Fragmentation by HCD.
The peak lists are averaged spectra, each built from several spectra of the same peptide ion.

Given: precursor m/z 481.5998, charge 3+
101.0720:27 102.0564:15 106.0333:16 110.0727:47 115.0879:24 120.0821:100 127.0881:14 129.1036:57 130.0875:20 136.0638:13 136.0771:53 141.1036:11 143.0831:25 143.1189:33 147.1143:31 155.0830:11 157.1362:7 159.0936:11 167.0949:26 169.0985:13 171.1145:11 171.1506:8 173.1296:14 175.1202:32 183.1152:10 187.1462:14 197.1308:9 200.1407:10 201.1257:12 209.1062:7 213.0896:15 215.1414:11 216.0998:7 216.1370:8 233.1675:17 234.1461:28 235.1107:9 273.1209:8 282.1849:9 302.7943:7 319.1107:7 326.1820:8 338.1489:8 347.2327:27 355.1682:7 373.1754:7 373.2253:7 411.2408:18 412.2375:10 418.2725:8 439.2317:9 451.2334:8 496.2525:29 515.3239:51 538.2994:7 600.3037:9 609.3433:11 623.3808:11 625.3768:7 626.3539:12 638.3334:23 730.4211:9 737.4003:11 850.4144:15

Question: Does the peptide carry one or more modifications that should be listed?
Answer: No modification to report.

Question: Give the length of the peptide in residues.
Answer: Peptide length = 14 residues.

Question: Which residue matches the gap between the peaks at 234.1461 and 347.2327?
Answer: Taking the difference yields 113.0866, in agreement with leucine or isoleucine (L/I), residue mass 113.0841.

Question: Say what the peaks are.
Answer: y1 +K = 147.11; y2 +S = 234.15; y3 +L = 347.23; y4 +A = 418.27; y5 +P = 515.32; y7 +SQ = 730.42; b2 +AA = 143.08; b4 +ET = 373.18; b6 +LN = 600.30; y1-18 = 129.10; y1-17 = 130.09; y2-18 = 216.14; y4-17(2+) = 201.13; y6-18 = 625.38; y6-17 = 626.35; b4-18 = 355.17; a2 = 115.09; PAL internal = 282.18; immonium Q = 101.07; immonium E = 102.06

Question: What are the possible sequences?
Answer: AAETLNLSQPALSK [0.99]